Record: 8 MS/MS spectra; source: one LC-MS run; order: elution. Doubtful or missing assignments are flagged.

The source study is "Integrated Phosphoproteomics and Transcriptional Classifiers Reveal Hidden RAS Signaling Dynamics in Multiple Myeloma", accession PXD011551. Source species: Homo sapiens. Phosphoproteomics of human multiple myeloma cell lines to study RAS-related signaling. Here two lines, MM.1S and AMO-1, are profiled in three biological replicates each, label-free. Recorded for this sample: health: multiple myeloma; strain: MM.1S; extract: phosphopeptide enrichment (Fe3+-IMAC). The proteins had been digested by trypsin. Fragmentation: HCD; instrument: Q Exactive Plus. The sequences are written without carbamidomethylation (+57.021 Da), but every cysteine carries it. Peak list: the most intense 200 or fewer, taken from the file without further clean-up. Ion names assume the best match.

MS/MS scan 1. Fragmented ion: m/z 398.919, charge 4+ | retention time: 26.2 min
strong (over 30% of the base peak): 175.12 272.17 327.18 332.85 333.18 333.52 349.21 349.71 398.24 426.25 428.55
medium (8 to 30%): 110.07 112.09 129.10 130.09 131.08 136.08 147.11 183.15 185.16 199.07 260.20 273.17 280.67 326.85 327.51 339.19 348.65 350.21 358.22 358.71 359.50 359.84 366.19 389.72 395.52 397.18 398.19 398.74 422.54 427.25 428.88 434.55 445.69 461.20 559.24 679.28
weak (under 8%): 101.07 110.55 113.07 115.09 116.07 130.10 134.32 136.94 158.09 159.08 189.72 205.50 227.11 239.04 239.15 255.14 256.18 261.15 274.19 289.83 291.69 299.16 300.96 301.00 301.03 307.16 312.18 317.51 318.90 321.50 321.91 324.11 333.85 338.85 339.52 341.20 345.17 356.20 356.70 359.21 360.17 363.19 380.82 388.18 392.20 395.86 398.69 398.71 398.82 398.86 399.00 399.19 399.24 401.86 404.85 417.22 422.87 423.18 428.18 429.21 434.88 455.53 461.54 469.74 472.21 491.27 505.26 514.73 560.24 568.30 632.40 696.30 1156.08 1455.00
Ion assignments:
  110.07 immonium H
  112.09 immonium R-17
  158.09 y1-17
  175.12 y1
  185.16 a2
  312.18 y2
  348.65 y5^2
  388.18 y6-18^2
  397.18 y6^2
  472.21 y3
  559.24 y4
  560.24 y4 iso1
  679.28 y5-17
  696.30 y5
ID: LVRS[Phospho]PS[Phospho]PHSCHR (0.90)
Backbone bonds with an ion: 6 of 11
Residues whose order the peaks leave open: L1-S6

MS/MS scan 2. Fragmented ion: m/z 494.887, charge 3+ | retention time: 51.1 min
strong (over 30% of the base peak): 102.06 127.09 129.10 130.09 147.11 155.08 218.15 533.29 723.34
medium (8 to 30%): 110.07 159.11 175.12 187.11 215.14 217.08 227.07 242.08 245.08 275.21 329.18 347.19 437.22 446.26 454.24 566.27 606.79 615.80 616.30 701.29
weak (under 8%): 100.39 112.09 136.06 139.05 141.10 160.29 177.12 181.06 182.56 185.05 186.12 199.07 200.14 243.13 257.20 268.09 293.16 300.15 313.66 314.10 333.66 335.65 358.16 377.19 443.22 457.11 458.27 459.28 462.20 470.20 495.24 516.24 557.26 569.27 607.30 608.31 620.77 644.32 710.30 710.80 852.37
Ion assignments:
  102.06 immonium E
  112.09 immonium R-17
  127.09 a2
  129.10 y1-18
  130.09 y1-17
  147.11 y1
  155.08 b2
  159.11 int. SV-28
  187.11 int. SV
  199.07 int. ES-18
  200.14 y2-18
  217.08 int. ES
  218.15 y2
  227.07 int. ED-18
  245.08 int. ED
  300.15 int. VEA
  329.18 y3-18
  347.19 y3
  446.26 y4
  533.29 y5
  566.27 y10-98^2
  608.31 b6-98
  615.80 y11-98^2
  616.30 y11-98^2 iso1
  644.32 y6-18
  723.34 b7-98
ID: GPVRS[Phospho]EDESVEAK (0.99)
Backbone bonds with an ion: 6 of 12
Residues whose order the peaks leave open: G1-P2, V3-E8

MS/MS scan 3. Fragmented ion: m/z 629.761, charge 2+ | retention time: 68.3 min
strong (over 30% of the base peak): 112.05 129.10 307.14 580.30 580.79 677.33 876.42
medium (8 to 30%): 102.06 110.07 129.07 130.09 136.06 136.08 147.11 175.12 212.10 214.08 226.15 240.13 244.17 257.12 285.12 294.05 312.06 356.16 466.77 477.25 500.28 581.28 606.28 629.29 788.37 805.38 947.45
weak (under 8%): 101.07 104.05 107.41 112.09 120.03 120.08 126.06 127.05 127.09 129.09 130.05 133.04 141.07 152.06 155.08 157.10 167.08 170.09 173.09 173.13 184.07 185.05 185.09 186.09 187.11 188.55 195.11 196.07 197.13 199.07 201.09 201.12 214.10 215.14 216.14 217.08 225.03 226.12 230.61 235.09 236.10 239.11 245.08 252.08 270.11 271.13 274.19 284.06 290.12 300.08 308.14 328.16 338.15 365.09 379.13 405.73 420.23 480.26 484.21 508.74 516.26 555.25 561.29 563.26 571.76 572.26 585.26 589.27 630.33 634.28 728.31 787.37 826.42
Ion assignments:
  101.07 immonium Q
  102.06 immonium E
  127.05 b2-98
  129.10 y1-18
  130.09 y1-17
  133.04 immonium C(cam)
  147.11 y1
  214.08 b3-98
  225.03 b2
  284.06 a3
  285.12 b4-98
  290.12 y2-17
  294.05 b3-18
  307.14 y2
  308.14 y2 iso1
  312.06 b3
  356.16 b5-98
  365.09 b4-18
  420.23 y3
  477.25 y4
  484.21 b6-98
  508.74 y10-18^2
  555.25 b7-98
  606.28 y5
  677.33 y6
  787.37 y7-18
  788.37 y7-17
  805.38 y7
  876.42 y8
  947.45 y9
ID: S[Phospho]GSAAQAEGLCK (0.70); or SGS[Phospho]AAQAEGLCK (0.25)

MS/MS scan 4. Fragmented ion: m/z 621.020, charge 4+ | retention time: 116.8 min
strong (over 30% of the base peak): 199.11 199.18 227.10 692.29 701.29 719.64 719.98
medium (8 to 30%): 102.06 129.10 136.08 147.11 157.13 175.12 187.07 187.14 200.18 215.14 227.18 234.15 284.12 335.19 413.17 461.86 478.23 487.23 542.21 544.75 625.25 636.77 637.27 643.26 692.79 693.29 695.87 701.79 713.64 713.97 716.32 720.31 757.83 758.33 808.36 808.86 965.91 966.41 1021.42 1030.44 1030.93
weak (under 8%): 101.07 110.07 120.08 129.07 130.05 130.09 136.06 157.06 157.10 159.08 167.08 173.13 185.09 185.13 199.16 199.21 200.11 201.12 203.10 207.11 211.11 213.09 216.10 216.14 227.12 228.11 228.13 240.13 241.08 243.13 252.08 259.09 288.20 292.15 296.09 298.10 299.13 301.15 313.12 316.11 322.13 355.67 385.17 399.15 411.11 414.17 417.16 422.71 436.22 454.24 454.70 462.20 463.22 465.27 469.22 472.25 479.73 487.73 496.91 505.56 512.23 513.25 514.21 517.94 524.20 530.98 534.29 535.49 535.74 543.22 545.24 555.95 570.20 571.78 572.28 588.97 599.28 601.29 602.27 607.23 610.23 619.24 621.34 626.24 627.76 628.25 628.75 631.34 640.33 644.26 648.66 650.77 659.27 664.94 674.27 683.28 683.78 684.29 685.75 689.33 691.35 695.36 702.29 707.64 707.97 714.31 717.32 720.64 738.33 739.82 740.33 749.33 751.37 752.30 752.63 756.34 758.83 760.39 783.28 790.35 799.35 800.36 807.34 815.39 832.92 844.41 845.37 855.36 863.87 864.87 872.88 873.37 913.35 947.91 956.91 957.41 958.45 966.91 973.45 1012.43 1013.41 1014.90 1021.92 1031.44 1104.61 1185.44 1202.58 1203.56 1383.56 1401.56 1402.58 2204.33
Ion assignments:
  102.06 immonium E
  110.07 immonium H
  129.10 y1-18
  130.09 y1-17
  147.11 y1
  199.18 a2
  200.18 a2 iso1
  216.14 y2-18
  227.18 b2
  234.15 y2
  284.12 int. PEG
  292.15 y5-18^2
  298.10 int. EGE-18
  301.15 y5^2
  316.11 int. EGE
  335.19 y3
  413.17 int. PEGE
  414.17 int. PEGE iso1
  417.16 int. GEET
  422.71 y7^2
  454.24 y4-18
  472.25 y4
  478.23 y8-18^2
  487.23 y8^2
  487.73 y8^2 iso1
  535.74 y9-18^2
  542.21 int. PEGEE
  543.22 int. PEGEE iso1
  544.75 y9^2
  545.24 y9^2 iso1
  601.29 y5
  602.27 y10^2
  636.77 y11-98^2
  637.27 y11-98^2 iso1
  643.26 int. PEGEET
  644.26 int. PEGEET iso1
  685.75 y11^2
  701.29 y12-98^2
  701.79 y12-98^2 iso1
  702.29 y12-98^2 iso2
  716.32 y6
  717.32 y6 iso1
  752.30 y19^3
  757.83 y13-98^2
  758.33 y13-98^2 iso1
  758.83 y13-98^2 iso2
  808.36 y14-98^2
  808.86 y14-98^2 iso1
  844.41 y7
  872.88 y15-98^2
  913.35 y15-17^2
  965.91 y17-98^2
  966.41 y17-98^2 iso1
  966.91 y17-98^2 iso2
  973.45 y8
  1014.90 y17^2
  1030.44 y18-98^2
  1401.56 y12-98
ID: LLPEGEETLES[Phospho]DDEKDEHTSK (0.99)
Backbone bonds with an ion: 13 of 20
Residues whose order the peaks leave open: P3-E4, G5-E10

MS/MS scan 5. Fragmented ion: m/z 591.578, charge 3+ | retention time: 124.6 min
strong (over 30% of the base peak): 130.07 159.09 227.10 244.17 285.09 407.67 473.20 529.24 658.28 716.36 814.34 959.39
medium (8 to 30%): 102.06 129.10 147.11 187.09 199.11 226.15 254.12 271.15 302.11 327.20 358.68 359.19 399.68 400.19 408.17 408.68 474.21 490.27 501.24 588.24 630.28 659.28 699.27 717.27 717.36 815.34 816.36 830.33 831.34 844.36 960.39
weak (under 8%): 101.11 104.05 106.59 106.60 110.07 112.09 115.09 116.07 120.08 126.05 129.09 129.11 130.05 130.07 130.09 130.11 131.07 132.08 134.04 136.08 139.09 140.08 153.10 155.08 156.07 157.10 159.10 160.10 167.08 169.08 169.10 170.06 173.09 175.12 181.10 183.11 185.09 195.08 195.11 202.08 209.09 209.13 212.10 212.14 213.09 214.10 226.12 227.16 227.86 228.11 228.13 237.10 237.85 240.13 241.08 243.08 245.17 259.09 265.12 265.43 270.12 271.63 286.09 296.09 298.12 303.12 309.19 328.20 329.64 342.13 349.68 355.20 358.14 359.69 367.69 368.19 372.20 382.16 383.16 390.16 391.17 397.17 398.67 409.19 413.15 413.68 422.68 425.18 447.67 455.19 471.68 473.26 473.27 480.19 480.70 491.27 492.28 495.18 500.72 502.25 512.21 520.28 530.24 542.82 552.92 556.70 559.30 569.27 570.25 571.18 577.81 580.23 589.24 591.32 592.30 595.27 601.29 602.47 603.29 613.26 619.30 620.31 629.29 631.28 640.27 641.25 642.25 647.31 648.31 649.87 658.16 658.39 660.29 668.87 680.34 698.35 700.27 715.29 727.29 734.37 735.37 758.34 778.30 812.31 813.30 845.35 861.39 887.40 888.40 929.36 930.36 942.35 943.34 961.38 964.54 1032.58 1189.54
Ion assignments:
  101.11 immonium K
  102.06 immonium E
  112.09 immonium R-17
  129.10 y1-18
  129.11 immonium R
  130.09 y1-17
  136.08 immonium Y
  147.11 y1
  159.09 immonium W
  160.10 immonium W iso1
  185.09 int. DP-28
  199.11 int. PE-28
  213.09 int. DP
  226.15 y2-18
  227.10 int. PE
  227.16 y2-18 iso1
  228.11 int. PE iso1
  241.08 int. EE-18
  244.17 y2
  245.17 y2 iso1
  254.12 b2-17
  259.09 int. EE
  265.12 b4^2
  271.15 b2
  302.11 int. WD
  303.12 int. WD iso1
  327.20 y3-98
  328.20 y3-98 iso1
  329.64 b5^2
  342.13 int. DPE
  358.68 y6-98^2
  359.19 y6-98^2 iso1
  359.69 y6-98^2 iso2
  372.20 a3
  383.16 b3-17
  390.16 int. PEY
  398.67 y6-18^2
  400.19 b3
  407.67 y6^2
  408.17 y6^2 iso1
  413.68 b6-18^2
  425.18 y3
  471.68 b7-17^2
  480.19 b7^2
  480.70 b7^2 iso1
  490.27 y4-98
  491.27 y4-98 iso1
  492.28 y4-98 iso2
  501.24 a4
  502.25 a4 iso1
  512.21 b4-17
  529.24 b4
  530.24 b4 iso1
  571.18 int. PEYT[Phospho]
  588.24 y4
  589.24 y4 iso1
  619.30 y5-98
  620.31 y5-98 iso1
  630.28 a5
  631.28 a5 iso1
  640.27 b5-18
  641.25 b5-17
  642.25 b5-17 iso1
  658.28 b5
  659.28 b5 iso1
  660.29 b5 iso2
  699.27 y5-18
  700.27 y5-18 iso1
  716.36 y6-98
  717.36 y6-98 iso1
  814.34 y6
  815.34 y6 iso1
  816.36 a6
  844.36 b6
  929.36 y7
  930.36 y7 iso1
  942.35 b7-17
  959.39 b7
  960.39 b7 iso1
ID: NREEEWDPEYT[Phospho]PK (0.99)
Backbone bonds with an ion: 10 of 12
Residues whose order the peaks leave open: N1-R2, P8-E9

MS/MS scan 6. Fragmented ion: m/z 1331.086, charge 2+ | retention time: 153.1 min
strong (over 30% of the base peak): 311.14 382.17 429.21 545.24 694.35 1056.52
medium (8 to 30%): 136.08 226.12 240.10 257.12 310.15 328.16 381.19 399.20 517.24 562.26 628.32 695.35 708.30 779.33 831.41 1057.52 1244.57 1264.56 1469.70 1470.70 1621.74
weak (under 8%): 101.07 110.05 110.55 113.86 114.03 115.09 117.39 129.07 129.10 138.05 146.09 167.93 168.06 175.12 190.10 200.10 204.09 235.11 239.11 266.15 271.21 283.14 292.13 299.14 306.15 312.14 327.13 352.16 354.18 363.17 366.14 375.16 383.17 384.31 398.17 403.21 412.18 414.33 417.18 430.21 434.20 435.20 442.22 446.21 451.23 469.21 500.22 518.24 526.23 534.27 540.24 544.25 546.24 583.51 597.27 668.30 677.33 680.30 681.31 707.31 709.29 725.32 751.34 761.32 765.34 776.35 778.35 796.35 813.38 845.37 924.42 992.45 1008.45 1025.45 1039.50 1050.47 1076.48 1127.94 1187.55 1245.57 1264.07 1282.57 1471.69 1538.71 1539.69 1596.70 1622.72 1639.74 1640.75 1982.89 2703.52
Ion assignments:
  101.07 a1
  129.07 y1-18
  136.08 immonium Y
  200.10 int. QA
  226.12 int. PQ
  235.11 int. AY
  239.11 b2-18
  240.10 b2-17
  257.12 b2
  266.15 int. PPA
  283.14 int. PQG
  306.15 int. AAY
  310.15 b3-18
  311.14 b3-17
  312.14 b3-17 iso1
  327.13 int. YY
  328.16 b3
  354.18 int. APQG
  381.19 b4-18
  382.17 b4-17
  383.17 b4-17 iso1
  398.17 int. AYY
  399.20 b4
  403.21 int. HPPA
  412.18 y4-17
  429.21 y4
  430.21 y4 iso1
  434.20 int. QAAY
  451.23 int. PAPQG
  469.21 int. AAYY
  526.23 int. YYAQ
  534.27 a5
  544.25 b5-18
  545.24 b5-17
  546.24 b5-17 iso1
  562.26 b5
  628.32 int. PQHPPA
  677.33 y7-17
  694.35 y7
  695.35 y7 iso1
  707.31 b6-18
  708.30 b6-17
  709.29 b6-17 iso1
  725.32 b6
  778.35 b7-18
  779.33 b7-17
  796.35 b7
  831.41 y8
  924.42 b8
  1008.45 b9-17
  1039.50 y10-17
  1056.52 y10
  1057.52 y10 iso1
  1187.55 y11
  1244.57 y12
  1245.57 y12 iso1
  1469.70 y14
  1470.70 y14 iso1
  1538.71 y15-98
ID: QQAAYYAQTS[Phospho]PQGMPQHPPAPQGQ (0.95); or QQAAYYAQT[Phospho]SPQGMPQHPPAPQGQ (0.05)
Backbone bonds with an ion: 14 of 23
Residues whose order the peaks leave open: T9-S10, P11-Q12, P15-Q16, P18-A20, P21-Q24

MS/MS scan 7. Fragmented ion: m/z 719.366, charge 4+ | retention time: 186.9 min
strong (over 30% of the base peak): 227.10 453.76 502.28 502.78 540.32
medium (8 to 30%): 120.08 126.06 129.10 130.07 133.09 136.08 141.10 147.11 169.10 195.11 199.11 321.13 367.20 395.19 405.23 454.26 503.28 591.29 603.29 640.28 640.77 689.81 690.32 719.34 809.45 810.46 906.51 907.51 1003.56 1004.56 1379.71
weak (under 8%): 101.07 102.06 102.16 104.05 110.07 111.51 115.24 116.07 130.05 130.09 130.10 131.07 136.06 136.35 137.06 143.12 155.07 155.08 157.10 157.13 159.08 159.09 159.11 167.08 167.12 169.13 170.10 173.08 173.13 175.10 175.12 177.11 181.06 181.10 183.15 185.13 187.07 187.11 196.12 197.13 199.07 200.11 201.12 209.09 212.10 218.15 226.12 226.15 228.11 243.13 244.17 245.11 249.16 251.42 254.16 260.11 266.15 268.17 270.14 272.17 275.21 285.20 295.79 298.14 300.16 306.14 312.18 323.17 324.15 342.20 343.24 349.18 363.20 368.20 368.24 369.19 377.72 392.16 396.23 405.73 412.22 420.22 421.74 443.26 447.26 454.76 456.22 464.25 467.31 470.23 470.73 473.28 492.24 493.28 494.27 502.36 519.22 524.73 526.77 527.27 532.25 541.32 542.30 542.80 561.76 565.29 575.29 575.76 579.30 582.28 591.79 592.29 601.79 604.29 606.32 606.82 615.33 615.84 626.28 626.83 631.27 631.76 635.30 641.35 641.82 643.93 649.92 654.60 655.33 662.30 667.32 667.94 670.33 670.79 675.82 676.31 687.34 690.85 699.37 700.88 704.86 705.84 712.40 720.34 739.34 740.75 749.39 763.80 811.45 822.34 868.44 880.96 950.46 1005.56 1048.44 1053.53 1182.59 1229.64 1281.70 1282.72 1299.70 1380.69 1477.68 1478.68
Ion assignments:
  101.07 immonium Q
  102.06 immonium E
  120.08 immonium F
  129.10 y1-18
  130.09 y1-17
  141.10 int. PA-28
  147.11 y1
  157.13 int. AI-28
  167.12 int. PP-28
  169.10 int. PA
  169.13 int. VP-28
  170.10 int. PA iso1
  181.10 int. TP-18
  185.13 int. AI
  195.11 int. PP
  196.12 int. PP iso1
  197.13 int. VP
  199.11 int. TP
  200.11 int. TP iso1
  201.12 y2-17
  209.09 int. PE-18
  218.15 y2
  226.12 int. PQ
  227.10 int. PE
  228.11 int. PE iso1
  243.13 int. IE
  266.15 int. PAP
  268.17 int. VPA
  270.14 int. PAT
  285.20 b2
  298.14 int. APE
  312.18 y6-18^2
  323.17 int. PPQ
  324.15 int. PEP
  342.20 int. IEV
  363.20 int. PPPA
  367.20 int. PPAT
  368.20 int. PPAT iso1
  368.24 b3-98
  395.19 int. PAPE
  396.23 y8-18^2
  405.23 y8^2
  405.73 y8^2 iso1
  443.26 y4
  453.76 y9^2
  454.26 y9^2 iso1
  454.76 y9^2 iso2
  464.25 int. PPPAT
  467.31 b4-98
  470.23 b8-98^2
  470.73 b8-98^2 iso1
  492.24 int. PAPEP
  493.28 y10-18^2
  502.28 y10^2
  502.78 y10^2 iso1
  503.28 y10^2 iso2
  519.22 b8^2
  526.77 b9-98^2
  527.27 b9-98^2 iso1
  540.32 y5
  541.32 y5 iso1
  565.29 b4
  575.76 b9^2
  591.29 b10-98^2
  591.79 b10-98^2 iso1
  592.29 b10-98^2 iso2
  606.32 y12-18^2
  606.82 y12-18^2 iso1
  615.33 y12^2
  631.27 b10-18^2
  640.28 b10^2
  689.81 b11^2
  699.37 y14^2
  712.40 y7
  739.34 b12^2
  809.45 y8
  810.46 y8 iso1
  906.51 y9
  907.51 y9 iso1
  1003.56 y10
  1004.56 y10 iso1
  1005.56 y10 iso2
  1229.64 y12
  1379.71 b12-98
  1477.68 b12
  1478.68 b12 iso1
ID: RKT[Phospho]VS[Phospho]FSAIEVVPAPEPPPATPPQAK (0.45); or RKT[Phospho]VSFS[Phospho]AIEVVPAPEPPPATPPQAK (0.40); or RKTVS[Phospho]FS[Phospho]AIEVVPAPEPPPATPPQAK (0.05)

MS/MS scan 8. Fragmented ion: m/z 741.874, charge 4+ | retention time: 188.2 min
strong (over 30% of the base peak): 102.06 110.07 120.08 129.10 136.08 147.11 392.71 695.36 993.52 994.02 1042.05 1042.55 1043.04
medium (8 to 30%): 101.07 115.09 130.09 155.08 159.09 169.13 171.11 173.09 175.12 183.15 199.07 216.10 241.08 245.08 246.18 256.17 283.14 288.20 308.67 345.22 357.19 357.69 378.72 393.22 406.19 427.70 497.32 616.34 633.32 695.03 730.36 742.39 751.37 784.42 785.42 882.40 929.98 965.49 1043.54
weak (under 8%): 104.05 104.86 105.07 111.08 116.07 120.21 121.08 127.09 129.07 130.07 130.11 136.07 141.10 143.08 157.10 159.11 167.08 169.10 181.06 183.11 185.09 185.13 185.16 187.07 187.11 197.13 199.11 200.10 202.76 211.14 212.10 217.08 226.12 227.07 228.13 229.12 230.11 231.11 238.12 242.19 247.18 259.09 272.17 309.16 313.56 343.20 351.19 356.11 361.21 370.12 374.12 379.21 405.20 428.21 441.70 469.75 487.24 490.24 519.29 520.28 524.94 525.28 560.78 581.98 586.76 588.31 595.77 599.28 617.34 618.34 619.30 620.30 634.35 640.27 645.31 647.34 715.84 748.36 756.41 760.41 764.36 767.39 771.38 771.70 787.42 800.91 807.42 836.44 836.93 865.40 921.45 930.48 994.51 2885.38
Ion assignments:
  101.07 immonium Q
  102.06 immonium E
  110.07 immonium H
  111.08 immonium H iso1
  159.09 immonium W
  175.12 y1
  216.10 int. GAS
  226.12 int. APG
  288.20 y2
  308.67 b6-98^2
  351.19 b3
  357.19 b7-98^2
  357.69 b7-98^2 iso1
  392.71 b8-98^2
  393.22 b8-98^2 iso1
  441.70 b8^2
  469.75 b10-98^2
  616.34 b6-98
  617.34 b6-98 iso1
  647.34 y5
  695.03 y18^3
  695.36 y18^3 iso1
  784.42 b8-98
  785.42 b8-98 iso1
  800.91 y12^2
  882.40 b8
  993.52 y17^2
  994.02 y17^2 iso1
  994.51 y17^2 iso2
  1042.05 y18^2
  1042.55 y18^2 iso1
  1043.04 y18^2 iso2
  1043.54 y18^2 iso3
ID: GHRPVS[Phospho]PAPGASGLRPCLWQLETELR (0.90)
Backbone bonds with an ion: 7 of 25
Residues whose order the peaks leave open: G1-R3, P4-A8, G10-L14, R15-L21, E22-E24